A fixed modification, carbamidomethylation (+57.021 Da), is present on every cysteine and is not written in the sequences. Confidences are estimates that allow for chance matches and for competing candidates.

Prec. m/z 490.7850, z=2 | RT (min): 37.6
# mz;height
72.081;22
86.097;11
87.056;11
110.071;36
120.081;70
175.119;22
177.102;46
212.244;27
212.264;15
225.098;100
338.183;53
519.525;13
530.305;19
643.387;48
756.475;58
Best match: SHLLGANLR (confident, 99%)
PTMs: none
Chemical formula: C42H73N15O12
Monoisotopic mass: 979.5563 Da
Precursor error: -0.9 ppm
Bonds covered: 4 of 8
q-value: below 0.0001
Residues whose order the peaks leave open: S1-H2, G5-L8
Fragment annotation: 86.097 imm L/I, 87.056 imm N, 110.071 imm H, 175.119 y(1), 225.098 b(2), 338.183 b(3), 530.305 y(5), 643.387 y(6), 756.475 y(7)

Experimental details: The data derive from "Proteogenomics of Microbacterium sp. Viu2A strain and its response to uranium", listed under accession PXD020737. Taxonomy: Microbacterium sp. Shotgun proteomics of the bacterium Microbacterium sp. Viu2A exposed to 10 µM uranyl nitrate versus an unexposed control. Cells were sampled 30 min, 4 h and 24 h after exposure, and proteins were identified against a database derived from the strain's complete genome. Sample details: strain: Viu2A. Enzymatic digestion was performed using trypsin. MS instrument: Q Exactive HF.